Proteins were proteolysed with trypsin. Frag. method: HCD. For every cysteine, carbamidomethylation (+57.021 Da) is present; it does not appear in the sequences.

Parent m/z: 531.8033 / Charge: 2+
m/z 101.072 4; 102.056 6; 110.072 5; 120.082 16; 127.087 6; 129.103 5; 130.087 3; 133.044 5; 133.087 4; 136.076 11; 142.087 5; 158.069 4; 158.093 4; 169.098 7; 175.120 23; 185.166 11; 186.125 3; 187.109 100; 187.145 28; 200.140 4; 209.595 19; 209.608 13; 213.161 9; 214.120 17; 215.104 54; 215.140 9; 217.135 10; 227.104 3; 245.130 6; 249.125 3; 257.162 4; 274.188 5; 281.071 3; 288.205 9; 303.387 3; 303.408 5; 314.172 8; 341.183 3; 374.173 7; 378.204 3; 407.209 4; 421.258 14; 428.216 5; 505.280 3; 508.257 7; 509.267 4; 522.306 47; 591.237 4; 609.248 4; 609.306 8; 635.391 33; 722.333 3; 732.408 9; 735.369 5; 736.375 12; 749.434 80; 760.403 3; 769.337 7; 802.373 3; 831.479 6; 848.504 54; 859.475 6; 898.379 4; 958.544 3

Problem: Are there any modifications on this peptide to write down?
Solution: None.

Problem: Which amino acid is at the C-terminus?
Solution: Arginine [R].

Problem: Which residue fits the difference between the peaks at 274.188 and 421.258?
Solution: The two peaks differ by 147.070; this matches phenylalanine (F), residue mass 147.068.

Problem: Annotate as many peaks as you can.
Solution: 120.082: imm. F | 158.093: y1-NH3 | 175.120: y1 | 186.125: int. VN-CO | 187.109: a2 | 214.120: int. VN | 215.104: b2 | 249.125: int. TF | 257.162: y2-NH3 | 274.188: y2 | 314.172: b3 | 421.258: y3 | 428.216: b4 | 505.280: y4-NH3 | 522.306: y4 | 635.391: y5 | 732.408: y6-NH3 | 749.434: y6 | 831.479: y7-NH3 | 848.504: y7

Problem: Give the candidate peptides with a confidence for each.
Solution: DVVNITFVR [very high, 99%]
Likely co-fragmented peptide: TLYAPFECTTTMR (3+), giving 215.140: b2 | 378.204: b3 | 407.209: y3 | 508.257: y4 | 609.306: y5 | 769.337: y6 | 898.379: y7